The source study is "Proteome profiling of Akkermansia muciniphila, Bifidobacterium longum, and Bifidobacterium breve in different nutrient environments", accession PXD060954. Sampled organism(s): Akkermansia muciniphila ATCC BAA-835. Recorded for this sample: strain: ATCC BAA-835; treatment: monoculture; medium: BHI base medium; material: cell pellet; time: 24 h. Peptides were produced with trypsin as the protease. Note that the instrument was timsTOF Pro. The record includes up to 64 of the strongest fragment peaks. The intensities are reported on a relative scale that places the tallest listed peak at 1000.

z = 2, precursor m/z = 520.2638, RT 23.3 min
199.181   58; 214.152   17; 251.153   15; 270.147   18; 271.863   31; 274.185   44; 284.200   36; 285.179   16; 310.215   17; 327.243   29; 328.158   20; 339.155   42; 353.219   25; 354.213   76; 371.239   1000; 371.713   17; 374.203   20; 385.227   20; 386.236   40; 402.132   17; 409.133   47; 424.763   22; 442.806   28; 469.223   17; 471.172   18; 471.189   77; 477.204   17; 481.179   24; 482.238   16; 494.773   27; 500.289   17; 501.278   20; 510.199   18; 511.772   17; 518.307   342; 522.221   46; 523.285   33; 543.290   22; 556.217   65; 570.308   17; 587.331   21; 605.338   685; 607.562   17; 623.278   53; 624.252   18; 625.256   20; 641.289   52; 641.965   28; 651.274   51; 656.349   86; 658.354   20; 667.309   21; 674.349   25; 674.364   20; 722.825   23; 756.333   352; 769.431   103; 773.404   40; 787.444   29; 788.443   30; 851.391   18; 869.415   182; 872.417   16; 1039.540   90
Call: GLIC(triox)SFPVR
Conf.: 90%
Competing matches: none in contention
Theoretical neutral mass: 1038.5168 Da; Mass error: -3.6 ppm; Explained intensity: 63%; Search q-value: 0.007; Taxon: Akkermansia muciniphila; Precursor neutral mass: 1038.513 Da; Order taken from the database: G1-L2, V8-R9
Ion assignments:
y2 274.185
y3-17 354.213
y3 371.239
y4-17 501.278
y4 518.307
b5 522.221
y5-18 587.331
y5 605.338
b6-18 651.274
y6 756.333
y7 869.415